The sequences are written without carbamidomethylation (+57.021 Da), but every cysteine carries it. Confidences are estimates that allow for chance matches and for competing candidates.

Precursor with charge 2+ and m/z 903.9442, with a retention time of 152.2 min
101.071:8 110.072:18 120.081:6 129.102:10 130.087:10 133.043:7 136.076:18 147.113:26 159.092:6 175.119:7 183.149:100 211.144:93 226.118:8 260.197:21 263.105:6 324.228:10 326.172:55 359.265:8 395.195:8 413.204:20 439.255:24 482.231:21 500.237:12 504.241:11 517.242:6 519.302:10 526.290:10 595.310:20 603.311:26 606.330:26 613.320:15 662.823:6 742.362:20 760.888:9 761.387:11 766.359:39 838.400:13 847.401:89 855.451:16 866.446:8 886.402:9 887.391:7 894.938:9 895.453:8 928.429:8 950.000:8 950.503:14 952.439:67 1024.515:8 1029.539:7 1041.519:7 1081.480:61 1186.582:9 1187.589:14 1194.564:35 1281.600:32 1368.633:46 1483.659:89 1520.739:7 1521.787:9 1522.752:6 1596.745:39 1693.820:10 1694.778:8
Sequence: IPIDSSLEWCSCVIK
ID confidence: confident, 99%
Calculated monoisotopic mass: 1805.8692 Da
Precursor error: +2.6 ppm
Bond coverage: 14 of 14
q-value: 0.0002
Organism: Gallus gallus
Measured neutral mass: 1805.874 Da
Peaks accounted for:
- 129.102: y1-H2O
- 130.087: y1-NH3
- 133.043: immonium C(cam)
- 147.113: y1
- 159.092: immonium W
- 183.149: a2
- 211.144: b2
- 260.197: y2
- 324.228: b3
- 326.172: int(PID)
- 359.265: y3
- 413.204: int(PIDS)
- 439.255: b4
- 500.237: int(PIDSS)
- 519.302: y4
- 526.290: b5
- 595.310: b6-H2O
- 606.330: y5
- 613.320: b6
- 766.359: y6
- 838.400: y14-H2O²⁺
- 847.401: y14²⁺
- 855.451: b8
- 894.938: parent-H2O²⁺
- 952.439: y7
- 1041.519: b9
- 1081.480: y8
- 1194.564: y9
- 1281.600: y10
- 1368.633: y11
- 1483.659: y12
- 1596.745: y13

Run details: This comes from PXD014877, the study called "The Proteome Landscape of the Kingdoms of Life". The sample: organism: Gallus gallus; fraction: high-pH fraction 7. Digestion of the proteins employed trypsin. The fragmentation method was HCD, and the measurements were made on Q Exactive.